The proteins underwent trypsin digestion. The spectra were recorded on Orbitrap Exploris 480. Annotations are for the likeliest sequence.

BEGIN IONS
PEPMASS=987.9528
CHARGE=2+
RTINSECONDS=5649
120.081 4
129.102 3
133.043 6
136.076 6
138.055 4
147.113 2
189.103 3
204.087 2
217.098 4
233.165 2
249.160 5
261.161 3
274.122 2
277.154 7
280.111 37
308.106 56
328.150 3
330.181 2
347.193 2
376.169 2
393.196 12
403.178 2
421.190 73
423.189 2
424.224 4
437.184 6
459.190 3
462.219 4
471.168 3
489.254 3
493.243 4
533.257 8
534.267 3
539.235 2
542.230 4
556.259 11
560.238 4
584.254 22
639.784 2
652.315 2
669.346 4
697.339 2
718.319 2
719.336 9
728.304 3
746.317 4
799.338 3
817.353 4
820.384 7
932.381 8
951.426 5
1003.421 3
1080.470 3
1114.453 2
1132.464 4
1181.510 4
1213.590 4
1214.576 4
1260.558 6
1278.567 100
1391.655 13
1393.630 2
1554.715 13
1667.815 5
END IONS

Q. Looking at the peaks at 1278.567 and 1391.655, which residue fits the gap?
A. Here the gap is 113.088, a match for leucine or isoleucine (L/I) with its residue mass of 113.084.

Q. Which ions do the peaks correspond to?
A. y1 147.113, y3 347.193, y4 462.219, y5 533.257, y6 719.336, y7 820.384, y8 951.426, y9 1080.470, y10 1181.510, y11 1278.567, y11 2+ 639.784, y12 1391.655, y13 1554.715, b2 308.106, b3 421.190, b4 584.254, b5 697.339, y1-H2O 129.102, y11-H2O 1260.558, b3-H2O 403.178, a1 133.043, a2 280.111, a3 393.196, a4 556.259, a5 669.346, FI-CO internal 233.165, IY-CO internal 249.160, FI internal 261.161, IY internal 277.154, PTE internal 328.150, FIY internal 424.224, PTEM internal 459.190, PTEMT internal 560.238, PTEMTW internal 746.317, imm. F 120.081, imm. Y 136.076

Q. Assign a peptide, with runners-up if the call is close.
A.
1. C(cam)FIYIPTEMTWADAEK (very high)

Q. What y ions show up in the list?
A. y1, y3, y4, y5, y6, y7, y8, y9, y10, y11, y12 and y13.

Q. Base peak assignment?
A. The ion observed at m/z 1278.567 is y11. It represents the last 11 residues (PTEMTWADAEK), charge 1+.

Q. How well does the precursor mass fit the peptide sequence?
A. Computed m/z 987.9524, giving +0.4 ppm error.

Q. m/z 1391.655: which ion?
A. What appears at m/z 1391.655 is y12, namely the last 12 residues (IPTEMTWADAEK), charge 1+.